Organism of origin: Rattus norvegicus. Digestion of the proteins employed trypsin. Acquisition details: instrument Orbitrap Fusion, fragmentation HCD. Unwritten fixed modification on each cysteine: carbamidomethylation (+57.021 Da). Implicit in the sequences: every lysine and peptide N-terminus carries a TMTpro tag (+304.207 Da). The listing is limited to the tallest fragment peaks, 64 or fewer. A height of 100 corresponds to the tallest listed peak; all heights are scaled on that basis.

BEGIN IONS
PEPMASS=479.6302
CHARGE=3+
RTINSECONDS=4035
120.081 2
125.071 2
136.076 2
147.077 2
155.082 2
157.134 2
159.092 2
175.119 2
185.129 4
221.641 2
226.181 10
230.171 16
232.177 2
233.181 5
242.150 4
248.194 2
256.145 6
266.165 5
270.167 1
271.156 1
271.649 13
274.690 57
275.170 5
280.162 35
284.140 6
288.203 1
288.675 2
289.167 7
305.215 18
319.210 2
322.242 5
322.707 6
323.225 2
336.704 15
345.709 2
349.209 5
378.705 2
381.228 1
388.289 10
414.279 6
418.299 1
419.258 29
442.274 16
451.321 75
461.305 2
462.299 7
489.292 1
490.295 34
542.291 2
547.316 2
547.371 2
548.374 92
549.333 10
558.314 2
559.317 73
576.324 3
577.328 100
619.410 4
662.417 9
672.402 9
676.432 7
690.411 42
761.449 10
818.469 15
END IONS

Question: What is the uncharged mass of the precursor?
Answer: 1435.869 Da, calculated as (m/z − 1.00728) × 3.

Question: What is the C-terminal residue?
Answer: Lysine (K).

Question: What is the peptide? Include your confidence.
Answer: NASLAGAPK 99%

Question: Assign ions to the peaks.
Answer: 157.134 = int(LA-CO), 185.129 = int(LA), 242.150 = int(LAG), 274.690 = y2(2+), 305.215 = cleaved tag, 419.258 = b1, 451.321 = y1, 462.299 = a2, 490.295 = b2, 548.374 = y2, 549.333 = a3, 559.317 = b3-H2O, 577.328 = b3, 619.410 = y3, 662.417 = a4, 672.402 = b4-H2O, 676.432 = y4, 690.411 = b4, 761.449 = b5, 818.469 = b6